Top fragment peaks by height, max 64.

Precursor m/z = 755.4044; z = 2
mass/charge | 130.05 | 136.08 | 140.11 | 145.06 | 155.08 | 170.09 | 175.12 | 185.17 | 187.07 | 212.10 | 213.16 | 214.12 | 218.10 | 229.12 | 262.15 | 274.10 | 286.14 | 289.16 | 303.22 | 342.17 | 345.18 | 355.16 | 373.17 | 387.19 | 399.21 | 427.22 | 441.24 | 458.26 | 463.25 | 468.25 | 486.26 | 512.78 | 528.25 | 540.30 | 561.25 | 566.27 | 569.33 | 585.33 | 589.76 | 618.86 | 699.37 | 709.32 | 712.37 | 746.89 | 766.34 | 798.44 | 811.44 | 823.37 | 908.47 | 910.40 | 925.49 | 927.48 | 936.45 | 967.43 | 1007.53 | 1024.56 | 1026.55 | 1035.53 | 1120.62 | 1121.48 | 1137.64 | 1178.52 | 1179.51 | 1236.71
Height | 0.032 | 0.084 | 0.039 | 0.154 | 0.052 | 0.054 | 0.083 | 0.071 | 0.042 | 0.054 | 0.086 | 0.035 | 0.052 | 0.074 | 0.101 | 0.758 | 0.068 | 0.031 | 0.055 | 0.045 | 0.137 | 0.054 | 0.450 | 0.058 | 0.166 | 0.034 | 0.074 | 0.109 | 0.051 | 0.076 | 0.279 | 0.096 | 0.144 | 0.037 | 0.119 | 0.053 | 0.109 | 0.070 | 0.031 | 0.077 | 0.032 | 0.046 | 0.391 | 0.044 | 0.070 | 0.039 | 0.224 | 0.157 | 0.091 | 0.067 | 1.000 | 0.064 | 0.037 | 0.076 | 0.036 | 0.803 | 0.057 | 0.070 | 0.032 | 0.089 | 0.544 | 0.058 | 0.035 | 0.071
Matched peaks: y1+ = 175.12, y2+ = 262.15, y3+ = 399.21, y4+ = 528.25, y5+ = 712.37, y6+ = 811.44, y7+ = 925.49, y7++ = 463.25, y8+ = 1024.56, y8++ = 512.78, y9+ = 1137.64, y9++ = 569.33, y10+ = 1236.71, y10++ = 618.86, b2+ = 145.06, b3+ = 274.10, b4+ = 373.17, b5+ = 486.26, b6+ = 585.33, b7+ = 699.37, b8+ = 798.44, y7-NH3+ = 908.47, y8-NH3+ = 1007.53, y9-NH3+ = 1120.62, b4-H2O+ = 355.16, b5-H2O+ = 468.25, a4+ = 345.18, a5+ = 458.26, precursor-NH3++ = 746.89, int(VL-CO) = 185.17, int(GE) = 187.07, int(VL) = 213.16, int(VN) = 214.12, int(EV) = 229.12, int(GEV) = 286.14
Matches:
- SGEVLVNVK[+56.0262]EHSR (fairly confident, 90%)
Mods: propionylation on K9 | Calculated mass: 1508.7947 Da | Mass error: -0.3 ppm | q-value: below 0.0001 | Source protein: Eukaryotic translation initiation factor 3 subunit I (EIF3I, Q13347) | Residues: 177-189 | Observed mass: 1508.794 Da | Order not shown by the fragments: S1-G2

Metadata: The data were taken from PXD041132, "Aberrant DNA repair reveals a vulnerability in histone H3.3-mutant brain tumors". The analysed material came from Homo sapiens. The study asks how pediatric glioma histone H3.3 mutations (K27M, G34R, G34V) affect histone modifications alongside aberrant DNA repair. U2OS cells expressing SNAP-tagged wild-type or mutant H3.3 were extracted, and histone bands were profiled for post-translational modifications by label-free LC-MS/MS, with solvent blanks included. Sample details: strain: U2OS; material: cells (histone gel bands from total extract). The peptides result from digestion with trypsin. Instrument and fragmentation method: Q Exactive HF, HCD.